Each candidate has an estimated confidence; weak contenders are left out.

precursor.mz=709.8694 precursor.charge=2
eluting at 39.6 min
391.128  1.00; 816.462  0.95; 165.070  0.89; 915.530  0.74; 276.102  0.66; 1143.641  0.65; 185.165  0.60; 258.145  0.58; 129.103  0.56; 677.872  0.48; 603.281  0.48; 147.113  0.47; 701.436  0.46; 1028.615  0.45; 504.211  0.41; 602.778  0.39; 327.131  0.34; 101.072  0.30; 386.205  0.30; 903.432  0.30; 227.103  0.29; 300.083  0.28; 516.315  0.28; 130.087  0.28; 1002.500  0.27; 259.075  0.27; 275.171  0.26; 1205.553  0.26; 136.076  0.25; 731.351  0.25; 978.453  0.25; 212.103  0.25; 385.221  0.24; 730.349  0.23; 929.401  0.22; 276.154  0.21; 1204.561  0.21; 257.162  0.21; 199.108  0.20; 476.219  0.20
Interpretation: M(ox)QDLVDK(cam)LQQK
Match confidence: fairly high, 90%
Other contenders: none
Chemical formula: C59H103N17O21S
Calculated monoisotopic mass: 1417.7235 Da
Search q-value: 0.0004
Peak identities: 391.128 (b3), 816.462 (y6), 915.530 (y7), 276.102 (b2), 1143.641 (y9), 258.145 (y2-NH3), 129.103 (y1-H2O), 677.872 (prec-CH4SO(2+)), 603.281 (b5), 147.113 (y1), 701.436 (y5), 1028.615 (y8), 504.211 (b4), 327.131 (b3-CH4SO), 101.072 (immonium Q), 386.205 (y3-NH3), 903.432 (b7), 516.315 (y4), 130.087 (y1-NH3), 259.075 (b2-NH3), 275.171 (y2), 212.103 (b2-CH4SO), 385.221 (y3-H2O), 257.162 (y2-H2O), 476.219 (a4)

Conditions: The sample originates from Drosophila melanogaster. Sample conditions: material: flight muscle. The protease used was trypsin. Mass spectrometer Q Exactive HF, fragmentation HCD.